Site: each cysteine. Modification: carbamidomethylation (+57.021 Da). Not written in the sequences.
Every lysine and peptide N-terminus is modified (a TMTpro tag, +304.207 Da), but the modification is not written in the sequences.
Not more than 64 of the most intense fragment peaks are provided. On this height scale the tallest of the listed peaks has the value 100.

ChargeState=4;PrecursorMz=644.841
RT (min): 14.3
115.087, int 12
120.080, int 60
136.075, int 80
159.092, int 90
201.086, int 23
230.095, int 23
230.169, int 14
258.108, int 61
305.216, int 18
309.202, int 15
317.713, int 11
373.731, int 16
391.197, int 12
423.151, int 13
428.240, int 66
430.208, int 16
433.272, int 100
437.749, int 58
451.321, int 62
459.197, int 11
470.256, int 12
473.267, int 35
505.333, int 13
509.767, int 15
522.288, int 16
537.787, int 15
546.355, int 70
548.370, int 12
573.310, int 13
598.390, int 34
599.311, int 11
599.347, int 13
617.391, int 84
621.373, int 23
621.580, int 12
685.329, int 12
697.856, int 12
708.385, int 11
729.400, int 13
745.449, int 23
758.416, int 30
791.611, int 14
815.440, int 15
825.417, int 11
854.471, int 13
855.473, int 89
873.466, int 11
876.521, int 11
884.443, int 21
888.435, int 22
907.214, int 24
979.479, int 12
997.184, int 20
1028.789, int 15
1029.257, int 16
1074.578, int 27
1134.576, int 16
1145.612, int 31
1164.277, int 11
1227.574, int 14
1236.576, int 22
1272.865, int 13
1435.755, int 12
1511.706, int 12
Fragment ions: [(451.32, "y1"), (598.39, "y2"), (758.42, "y3"), (855.47, "y4"), (428.24, "y4^2"), (509.77, "y5^2"), (433.27, "b1"), (546.36, "b2"), (617.39, "b3"), (745.45, "b4"), (1074.58, "b7"), (1145.61, "b8"), (201.09, "int(EA)"), (258.11, "int(QE)"), (391.20, "int(LNY)"), (120.08, "imm. F"), (136.08, "imm. Y"), (159.09, "imm. W"), (305.22, "whole tag")]
ID: QLAQEAEAWLNYPCFK
Confidence: 99%
Protein: 2'-5'-oligoadenylate synthase 1 (OAS1, P00973) | Protein positions: 318-333 | Organism: Homo sapiens | Precursor neutral mass: 2575.335 Da

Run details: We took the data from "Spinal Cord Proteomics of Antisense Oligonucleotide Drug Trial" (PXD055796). Biological source: Homo sapiens. The sample: run type: fraction series; material: spinal cord tissue; extract: high-pH reversed-phase peptide fraction; fraction: 05. For digestion, trypsin was used. Data were collected with HCD fragmentation on Orbitrap Astral.